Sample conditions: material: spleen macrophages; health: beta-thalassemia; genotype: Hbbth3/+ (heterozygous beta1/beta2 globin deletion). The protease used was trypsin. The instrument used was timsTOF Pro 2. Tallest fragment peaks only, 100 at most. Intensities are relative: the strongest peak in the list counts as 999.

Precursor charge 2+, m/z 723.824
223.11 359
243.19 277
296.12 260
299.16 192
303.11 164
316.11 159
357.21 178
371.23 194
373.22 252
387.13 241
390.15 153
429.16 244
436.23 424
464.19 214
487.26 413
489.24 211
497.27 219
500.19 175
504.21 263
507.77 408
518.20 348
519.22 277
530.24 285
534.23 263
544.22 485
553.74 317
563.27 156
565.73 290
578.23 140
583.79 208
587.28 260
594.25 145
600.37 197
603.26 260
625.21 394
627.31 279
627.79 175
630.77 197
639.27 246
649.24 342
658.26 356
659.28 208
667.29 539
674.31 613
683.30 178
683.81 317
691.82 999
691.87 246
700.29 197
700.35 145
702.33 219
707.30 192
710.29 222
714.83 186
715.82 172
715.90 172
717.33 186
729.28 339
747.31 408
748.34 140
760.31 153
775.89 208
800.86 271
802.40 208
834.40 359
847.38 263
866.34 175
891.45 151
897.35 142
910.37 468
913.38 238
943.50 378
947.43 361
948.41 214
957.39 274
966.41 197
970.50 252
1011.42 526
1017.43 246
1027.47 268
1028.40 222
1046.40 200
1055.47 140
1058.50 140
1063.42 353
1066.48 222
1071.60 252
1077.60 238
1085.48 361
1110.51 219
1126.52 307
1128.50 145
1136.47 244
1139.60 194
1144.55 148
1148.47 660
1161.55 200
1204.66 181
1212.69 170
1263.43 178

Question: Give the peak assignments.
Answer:
  303.11 y2 +HM[Oxidation]
  390.15 y3 +S
  518.20 y5 +AG
  747.31 y7 +TQ
  910.37 y8 +Y
  1011.42 y9 +T
  1148.47 y10 +H
  436.23 b4
  700.35 b6 +TY
  1144.55 b11
  429.16 y4-H2O
  500.19 y5-H2O
  565.73 y10-H2O(2+)
  683.30 b6-NH3
  1126.52 b11-H2O
  691.82 p-CH4SO(2+)
  714.83 p-H2O(2+)

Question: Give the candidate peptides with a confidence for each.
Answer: NAIHTYTQAGSHM[Oxidation]
Confidence in the match: highly likely, 90%
Close rivals: NAIHTYTQAGSH[Oxidation]M [less likely, 10%]
Positional isomers that this scan does not fully resolve.

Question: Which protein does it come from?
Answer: Catalase (Cat, P24270), residues 507 to 519.

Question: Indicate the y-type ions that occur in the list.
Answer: y2, y3, y5, y7, y8, y9 and y10.